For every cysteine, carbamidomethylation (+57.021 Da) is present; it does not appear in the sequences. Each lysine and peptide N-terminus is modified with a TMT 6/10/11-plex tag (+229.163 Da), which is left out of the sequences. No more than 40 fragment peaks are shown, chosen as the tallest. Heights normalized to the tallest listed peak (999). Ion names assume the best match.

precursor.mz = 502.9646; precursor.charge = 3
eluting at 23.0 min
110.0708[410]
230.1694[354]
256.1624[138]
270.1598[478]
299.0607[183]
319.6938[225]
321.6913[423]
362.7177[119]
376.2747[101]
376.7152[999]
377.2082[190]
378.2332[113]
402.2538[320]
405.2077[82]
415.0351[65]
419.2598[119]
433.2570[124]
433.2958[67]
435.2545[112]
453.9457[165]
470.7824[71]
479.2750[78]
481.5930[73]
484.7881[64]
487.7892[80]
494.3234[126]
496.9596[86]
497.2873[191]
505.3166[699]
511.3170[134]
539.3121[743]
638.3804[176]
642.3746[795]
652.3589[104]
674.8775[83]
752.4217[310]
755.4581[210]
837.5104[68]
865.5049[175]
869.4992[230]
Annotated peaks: 505.32 y2+, 642.37 y3+, 321.69 y3++, 755.46 y4+, 378.23 y4++, 869.50 y5+, 435.25 y5++, 484.79 y6++, 402.25 b2+, 539.31 b3+, 270.16 b3++, 638.38 b4+, 319.69 b4++, 752.42 b5+, 376.72 b5++, 865.50 b6+, 433.26 b6++, 511.32 a3+, 837.51 a6+, 496.96 precursor-H2O+++, 497.29 precursor-NH3+++, 110.07 Imm-H, 230.17 intact tag
Putative peptide: TAHVNIHKE
Est. probability: 0.99
Could also be: -
PTMs: only the fixed ones; Elemental formula: C61[13C]8H113N17[15N]2O18; Matched intensity: 80%; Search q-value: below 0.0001; Order not shown by the fragments: T1-A2, K8-E9

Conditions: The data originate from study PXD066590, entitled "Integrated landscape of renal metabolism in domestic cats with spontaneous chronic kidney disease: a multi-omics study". Sample source (organism): Felis catus. Conditions of this sample: material: kidney cortex. Digestion was done with trypsin. The instrument used was Orbitrap Fusion Lumos.